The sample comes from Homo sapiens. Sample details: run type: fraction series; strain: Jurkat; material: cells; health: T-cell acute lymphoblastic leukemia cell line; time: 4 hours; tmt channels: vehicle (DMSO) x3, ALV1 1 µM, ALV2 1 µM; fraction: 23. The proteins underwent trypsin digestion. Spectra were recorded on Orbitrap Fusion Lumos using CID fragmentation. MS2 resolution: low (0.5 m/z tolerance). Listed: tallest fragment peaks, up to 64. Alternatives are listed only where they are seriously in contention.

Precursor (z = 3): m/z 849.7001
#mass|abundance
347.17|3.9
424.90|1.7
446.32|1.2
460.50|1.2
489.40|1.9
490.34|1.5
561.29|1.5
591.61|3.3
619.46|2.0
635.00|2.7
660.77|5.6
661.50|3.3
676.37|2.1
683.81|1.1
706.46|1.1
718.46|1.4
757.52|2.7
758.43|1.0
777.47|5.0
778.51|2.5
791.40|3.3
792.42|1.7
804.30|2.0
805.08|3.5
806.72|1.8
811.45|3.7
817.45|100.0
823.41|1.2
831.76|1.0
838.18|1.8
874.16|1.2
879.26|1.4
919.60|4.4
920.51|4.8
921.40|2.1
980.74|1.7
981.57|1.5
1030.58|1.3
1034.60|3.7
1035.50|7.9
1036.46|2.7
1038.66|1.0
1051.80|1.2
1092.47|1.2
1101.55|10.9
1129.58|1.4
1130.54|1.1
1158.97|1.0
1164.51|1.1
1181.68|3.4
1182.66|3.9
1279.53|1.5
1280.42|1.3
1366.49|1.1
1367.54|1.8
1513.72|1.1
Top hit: [+229.1629]-FLESAAADFSDEDEDDDVDGR
Posterior probability: 99%
Formula: C103[13C]4H156N25[15N]O46 | Error: +0.5 ppm | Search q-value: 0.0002 | From protein: Striatin (STRN, O43815) | Position in protein: 236-256
Annotation: 347.17: y_3, 619.46: b_3, 635.00: b_10²⁺, 676.37: y_6, 777.47: b_5, 778.51: b_5 M+1, 791.40: y_7, 792.42: y_7 M+1, 919.60: b_7, 920.51: y_8, 1034.60: b_8, 1035.50: y_9, 1036.46: y_9 M+1, 1164.51: y_10, 1181.68: b_9, 1279.53: y_11, 1280.42: y_11 M+1